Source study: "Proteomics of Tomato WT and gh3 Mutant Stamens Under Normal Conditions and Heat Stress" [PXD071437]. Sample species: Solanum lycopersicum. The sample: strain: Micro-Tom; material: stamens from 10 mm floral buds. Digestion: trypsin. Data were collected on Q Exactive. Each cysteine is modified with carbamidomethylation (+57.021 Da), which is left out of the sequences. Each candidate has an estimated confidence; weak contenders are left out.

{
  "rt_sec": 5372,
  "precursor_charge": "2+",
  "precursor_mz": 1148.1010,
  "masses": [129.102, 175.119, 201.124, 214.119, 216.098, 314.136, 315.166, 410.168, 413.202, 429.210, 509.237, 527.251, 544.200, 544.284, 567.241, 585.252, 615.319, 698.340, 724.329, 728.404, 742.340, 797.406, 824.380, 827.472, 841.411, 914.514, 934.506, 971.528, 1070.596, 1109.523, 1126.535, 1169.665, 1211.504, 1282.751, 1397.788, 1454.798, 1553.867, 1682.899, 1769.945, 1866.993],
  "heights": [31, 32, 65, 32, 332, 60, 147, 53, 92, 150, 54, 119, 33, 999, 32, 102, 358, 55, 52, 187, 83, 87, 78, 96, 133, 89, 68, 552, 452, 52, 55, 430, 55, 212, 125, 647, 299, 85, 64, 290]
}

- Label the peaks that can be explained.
  y1 175.12
y5 544.28
y6 615.32
y7 728.40
y8 827.47
y9 914.51
y10 971.53
y11 1070.60
y12 1169.67
y13 1282.75
y14 1397.79
y15 1454.80
y16 1553.87
y17 1682.90
y18 1769.95
y19 1866.99
b2 216.10
b3 315.17
b4 429.21
b7 742.34
b8 841.41
b11 1126.54
y5-NH3 527.25
b5-NH3 509.24
b7-H2O 724.33
b8-NH3 824.38
b11-NH3 1109.52
NV internal 214.12
PSE internal 314.14
PSEV internal 413.20
PSEVGD internal 585.25

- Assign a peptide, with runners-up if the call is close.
  * TNVNPSEVGDIVVGSVLAPGSQR - secure, 99%

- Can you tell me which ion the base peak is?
  The signal at m/z 544.284 corresponds to y5, namely the last 5 residues (PGSQR), charge 1+.

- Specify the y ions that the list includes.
  y1, y5, y6, y7, y8, y9, y10, y11, y12, y13, y14, y15, y16, y17, y18 and y19.

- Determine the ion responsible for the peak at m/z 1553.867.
  The peak at m/z 1553.867 is assigned to y16, which represents the last 16 residues (VGDIVVGSVLAPGSQR), charge 1+.

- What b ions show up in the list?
  b2, b3, b4, b7, b8 and b11.